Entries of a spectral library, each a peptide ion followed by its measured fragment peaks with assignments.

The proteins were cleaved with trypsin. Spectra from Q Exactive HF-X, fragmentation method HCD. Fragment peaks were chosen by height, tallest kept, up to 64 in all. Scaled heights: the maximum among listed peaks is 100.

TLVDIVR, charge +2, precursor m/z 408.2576
* (101.073,6)
* (110.073,4)
* (120.082,9)
* (129.104,5)
* (130.088,4)
* (136.077,1)
* (142.125,2)
* (143.120,4)
* (147.115,12)
* (157.135,2)
* (158.095,1) "y1-NH3"
* (167.018,2)
* (169.135,2)
* (173.131,5)
* (175.121,10) "y1"
* (185.131,2)
* (185.167,7) "int LV-CO"
* (187.146,100) "a2"
* (197.131,1) "b2-H2O"
* (199.183,2)
* (201.125,2) "int DI-CO"
* (207.115,1)
* (213.162,2) "int LV"
* (215.109,1)
* (215.142,28) "b2"
* (219.152,2)
* (229.121,2) "int DI"
* (235.110,2)
* (244.132,1)
* (257.164,3) "y2-NH3"
* (260.199,2)
* (262.143,7)
* (263.105,2)
* (267.111,2)
* (274.191,2) "y2"
* (300.948,1)
* (328.191,3) "int LVD"
* (387.276,20) "y3"
* (391.202,1)
* (399.261,1)
* (485.278,1) "y4-NH3"
* (488.314,2)
* (502.304,30) "y4"
* (559.362,2)
* (573.370,3)
* (584.350,1) "y5-NH3"
* (596.290,1)
* (601.374,80) "y5"
* (614.299,1)
* (630.399,4)
* (701.439,2)
* (703.349,1)
* (714.459,4) "y6"
Probability: 0.99